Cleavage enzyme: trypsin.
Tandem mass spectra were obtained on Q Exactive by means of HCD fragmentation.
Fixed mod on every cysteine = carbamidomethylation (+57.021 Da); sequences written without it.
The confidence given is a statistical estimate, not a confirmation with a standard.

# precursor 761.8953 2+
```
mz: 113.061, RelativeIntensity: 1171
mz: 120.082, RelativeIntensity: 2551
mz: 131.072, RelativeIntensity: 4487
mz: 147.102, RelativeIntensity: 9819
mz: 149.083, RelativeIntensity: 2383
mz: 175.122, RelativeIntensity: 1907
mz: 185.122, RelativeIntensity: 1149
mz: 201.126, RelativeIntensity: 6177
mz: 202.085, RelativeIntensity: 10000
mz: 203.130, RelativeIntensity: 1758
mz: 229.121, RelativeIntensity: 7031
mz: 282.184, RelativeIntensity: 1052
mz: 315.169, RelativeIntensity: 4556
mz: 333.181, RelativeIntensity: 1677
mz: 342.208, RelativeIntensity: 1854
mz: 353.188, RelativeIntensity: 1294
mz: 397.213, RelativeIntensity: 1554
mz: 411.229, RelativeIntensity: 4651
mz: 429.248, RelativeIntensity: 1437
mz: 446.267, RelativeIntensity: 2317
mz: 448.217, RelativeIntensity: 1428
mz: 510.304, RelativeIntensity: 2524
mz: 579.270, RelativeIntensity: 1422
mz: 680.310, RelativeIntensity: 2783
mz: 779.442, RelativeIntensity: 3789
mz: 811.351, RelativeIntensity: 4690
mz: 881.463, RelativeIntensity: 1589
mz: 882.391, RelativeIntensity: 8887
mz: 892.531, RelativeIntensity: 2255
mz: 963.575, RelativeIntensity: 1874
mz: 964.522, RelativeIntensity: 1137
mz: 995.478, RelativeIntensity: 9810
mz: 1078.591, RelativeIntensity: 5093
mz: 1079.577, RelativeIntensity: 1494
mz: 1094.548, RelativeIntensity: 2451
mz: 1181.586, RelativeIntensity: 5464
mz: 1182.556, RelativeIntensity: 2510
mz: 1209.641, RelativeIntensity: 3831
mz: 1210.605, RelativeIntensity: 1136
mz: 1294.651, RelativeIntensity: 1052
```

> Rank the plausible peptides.
DIISVLAMTMSGER (confident, 99%)

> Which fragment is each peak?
{"y9": 995.478, "y8": 882.391, "b2": 229.121, "a2": 201.126, "y11": 1181.586, "y7": 811.351, "b4-H2O": 411.229, "y6": 680.310, "b5-H2O": 510.304, "y10": 1094.548, "y1": 175.122, "b3": 342.208, "b4": 429.248, "y4": 448.217, "y5": 579.270, "y12": 1294.651}

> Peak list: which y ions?
y1, y4, y5, y6, y7, y8, y9, y10, y11 and y12.